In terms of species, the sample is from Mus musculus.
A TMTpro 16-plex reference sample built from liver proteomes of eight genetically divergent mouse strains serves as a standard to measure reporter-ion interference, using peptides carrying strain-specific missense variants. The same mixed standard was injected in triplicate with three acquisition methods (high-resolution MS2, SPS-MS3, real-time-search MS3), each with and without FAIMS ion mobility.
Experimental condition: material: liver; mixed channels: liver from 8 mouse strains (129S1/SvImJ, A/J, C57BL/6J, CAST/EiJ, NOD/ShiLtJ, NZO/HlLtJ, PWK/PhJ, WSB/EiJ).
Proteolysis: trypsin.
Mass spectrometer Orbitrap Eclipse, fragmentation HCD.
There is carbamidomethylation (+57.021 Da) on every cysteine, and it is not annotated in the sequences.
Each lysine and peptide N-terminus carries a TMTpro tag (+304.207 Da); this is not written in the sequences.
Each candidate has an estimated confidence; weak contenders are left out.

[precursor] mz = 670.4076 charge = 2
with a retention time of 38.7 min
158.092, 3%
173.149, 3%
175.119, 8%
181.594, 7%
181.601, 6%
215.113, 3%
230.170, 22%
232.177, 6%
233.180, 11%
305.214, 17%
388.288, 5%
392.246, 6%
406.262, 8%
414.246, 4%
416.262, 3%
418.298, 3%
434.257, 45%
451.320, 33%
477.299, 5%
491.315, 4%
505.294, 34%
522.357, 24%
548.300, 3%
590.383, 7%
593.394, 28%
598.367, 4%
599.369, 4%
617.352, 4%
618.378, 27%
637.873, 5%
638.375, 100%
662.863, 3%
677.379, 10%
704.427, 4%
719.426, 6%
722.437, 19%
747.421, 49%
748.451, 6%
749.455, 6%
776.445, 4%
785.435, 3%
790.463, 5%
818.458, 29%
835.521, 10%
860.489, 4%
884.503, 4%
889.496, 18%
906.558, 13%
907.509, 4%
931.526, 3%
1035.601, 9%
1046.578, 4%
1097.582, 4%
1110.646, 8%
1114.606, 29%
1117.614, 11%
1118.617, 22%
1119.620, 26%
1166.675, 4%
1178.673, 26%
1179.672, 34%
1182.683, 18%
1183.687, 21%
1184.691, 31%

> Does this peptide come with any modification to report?
No, none.

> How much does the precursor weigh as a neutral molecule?
It is 1338.801 Da, since (m/z − 1.00728) × 2 gives that value.

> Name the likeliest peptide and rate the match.
EALEAAK
Conf.: 98%

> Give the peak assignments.
305.21 -> tag ion, 406.26 -> a1, 434.26 -> b1, 451.32 -> y1, 477.30 -> a2, 505.29 -> b2, 522.36 -> y2, 590.38 -> a3, 593.39 -> y3, 618.38 -> b3, 704.43 -> y4-H2O, 719.43 -> a4, 722.44 -> y4, 747.42 -> b4, 790.46 -> a5, 818.46 -> b5, 835.52 -> y5, 889.50 -> b6, 906.56 -> y6

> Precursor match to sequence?
Computed m/z 670.4075, giving +0.2 ppm error.

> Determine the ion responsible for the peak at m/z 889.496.
m/z 889.496 is b6: the first 6 residues (EALEAA), charge 1+.

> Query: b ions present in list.
b1, b2, b3, b4, b5 and b6.

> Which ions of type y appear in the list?
y1, y2, y3, y4, y5 and y6.